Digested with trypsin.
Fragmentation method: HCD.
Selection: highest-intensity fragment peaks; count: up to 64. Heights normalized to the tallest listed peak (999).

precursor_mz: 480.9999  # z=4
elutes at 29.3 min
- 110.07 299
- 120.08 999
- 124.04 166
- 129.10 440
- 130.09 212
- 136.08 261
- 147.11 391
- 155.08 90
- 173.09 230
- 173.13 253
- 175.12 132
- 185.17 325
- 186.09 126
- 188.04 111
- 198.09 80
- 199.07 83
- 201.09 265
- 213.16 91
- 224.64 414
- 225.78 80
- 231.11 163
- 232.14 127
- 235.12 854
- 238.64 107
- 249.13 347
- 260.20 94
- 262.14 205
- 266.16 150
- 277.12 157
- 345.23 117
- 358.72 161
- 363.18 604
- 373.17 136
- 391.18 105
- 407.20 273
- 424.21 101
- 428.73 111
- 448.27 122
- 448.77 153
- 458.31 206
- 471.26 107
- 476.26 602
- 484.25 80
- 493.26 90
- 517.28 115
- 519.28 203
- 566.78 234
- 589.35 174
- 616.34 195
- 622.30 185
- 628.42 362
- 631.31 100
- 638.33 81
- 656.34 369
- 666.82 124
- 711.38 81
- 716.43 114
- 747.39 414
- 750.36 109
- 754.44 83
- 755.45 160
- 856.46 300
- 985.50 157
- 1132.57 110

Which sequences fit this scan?
PHQLLAEFESIHKEDK
Estimated confidence: very high, 99%

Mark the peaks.
120.08,imm(F)
235.12,b2
363.18,b3
476.26,b4
129.10,y1-H2O
147.11,y1
656.34,y5
249.13,internal EF-CO
856.46,y7
110.07,imm(H)
201.09,internal AE
566.78,y9 2+
173.09,internal AE-CO
130.09,y1-NH3
262.14,y2
519.28,y4
622.30,y10-H2O 2+
589.35,b5
277.12,internal EF
985.50,y8
266.16,internal HK
373.17,y3-H2O
666.82,y11 2+
448.27,a4
428.73,y7 2+
1132.57,y9
238.64,b4 2+
391.18,y3
631.31,y10 2+
493.26,y8 2+
638.33,y5-H2O
484.25,y8-H2O 2+

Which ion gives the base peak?
The peak at m/z 120.08 is assigned to imm(F), which represents the immonium ion of phenylalanine.

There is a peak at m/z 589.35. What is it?
m/z 589.35 = b5; the first 5 residues (PHQLL), charge 1+.

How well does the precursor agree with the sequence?
The expected m/z is 481.0008, making the error -1.9 ppm.

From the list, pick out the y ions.
y1, y2, y3, y4, y5, y7, y8, y9, y10 and y11.